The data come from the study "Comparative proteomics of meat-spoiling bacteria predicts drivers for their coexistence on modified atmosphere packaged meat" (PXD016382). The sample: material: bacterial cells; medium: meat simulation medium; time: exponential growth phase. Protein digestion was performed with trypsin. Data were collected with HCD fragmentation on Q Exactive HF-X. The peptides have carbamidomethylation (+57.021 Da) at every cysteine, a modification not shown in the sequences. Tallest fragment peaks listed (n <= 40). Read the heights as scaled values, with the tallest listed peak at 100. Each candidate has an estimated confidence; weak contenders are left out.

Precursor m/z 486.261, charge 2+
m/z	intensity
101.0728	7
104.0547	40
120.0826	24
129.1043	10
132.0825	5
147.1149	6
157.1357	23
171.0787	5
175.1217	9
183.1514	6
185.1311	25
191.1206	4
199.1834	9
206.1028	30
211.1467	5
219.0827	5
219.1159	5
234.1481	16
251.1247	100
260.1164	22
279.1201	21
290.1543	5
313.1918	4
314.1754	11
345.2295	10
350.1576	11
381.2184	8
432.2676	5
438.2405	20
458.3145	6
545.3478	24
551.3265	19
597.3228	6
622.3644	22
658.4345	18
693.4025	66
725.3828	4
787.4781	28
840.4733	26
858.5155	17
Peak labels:
- 104.0547: immonium M
- 120.0826: immonium F
- 129.1043: y1-H2O
- 147.1149: y1
- 191.1206: int FA-CO
- 219.1159: int FA
- 234.1481: y2
- 251.1247: a2
- 279.1201: b2
- 290.1543: int FAA
- 313.1918: int AALG
- 350.1576: b3
- 381.2184: y3
- 438.2405: y4
- 551.3265: y5
- 622.3644: y6
- 693.4025: y7
- 840.4733: y8
Proposed peptide: MFAALGFSK, 99%
Mods: none
Elemental formula: C46H70N10O11S
Explained intensity: 59%
Cleavages seen: 8 of 8
Protein match: Aspartate--tRNA ligase (aspS, A0AAW8RAH5)
Residues: 500-508
Residues the ladder does not order: none
Probable co-eluting peptide: LAELSLGLR (2+, m/z 486.30): y1 175.1217, b2 185.1311, b3 314.1754, y3 345.2295, y4 458.3145, y5 545.3478, y6 658.4345, y7 787.4781, y8 858.5155